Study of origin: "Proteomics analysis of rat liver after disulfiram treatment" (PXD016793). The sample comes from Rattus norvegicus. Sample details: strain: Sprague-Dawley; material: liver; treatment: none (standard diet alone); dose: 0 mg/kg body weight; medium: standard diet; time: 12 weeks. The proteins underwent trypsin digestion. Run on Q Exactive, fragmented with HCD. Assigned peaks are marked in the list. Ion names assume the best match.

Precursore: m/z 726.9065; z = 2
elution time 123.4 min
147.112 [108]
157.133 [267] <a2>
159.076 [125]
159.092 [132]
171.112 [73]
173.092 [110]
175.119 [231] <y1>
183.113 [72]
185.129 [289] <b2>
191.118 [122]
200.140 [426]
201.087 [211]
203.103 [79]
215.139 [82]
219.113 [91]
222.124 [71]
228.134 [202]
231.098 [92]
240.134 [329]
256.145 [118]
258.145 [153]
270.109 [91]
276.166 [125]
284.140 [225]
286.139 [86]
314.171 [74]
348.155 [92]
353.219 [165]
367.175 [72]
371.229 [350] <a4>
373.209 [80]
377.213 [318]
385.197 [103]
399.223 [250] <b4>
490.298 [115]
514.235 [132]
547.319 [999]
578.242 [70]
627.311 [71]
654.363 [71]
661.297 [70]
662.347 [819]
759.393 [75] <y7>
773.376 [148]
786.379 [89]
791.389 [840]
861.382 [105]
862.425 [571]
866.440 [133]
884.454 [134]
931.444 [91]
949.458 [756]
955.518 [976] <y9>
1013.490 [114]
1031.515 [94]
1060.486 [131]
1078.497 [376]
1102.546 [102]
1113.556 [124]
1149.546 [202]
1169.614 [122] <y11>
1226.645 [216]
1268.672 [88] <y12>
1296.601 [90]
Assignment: AIVDVPVGDELLGR
Certainty: 80%
Runners-up: none of these 20%
Neutral mass: 1451.798 Da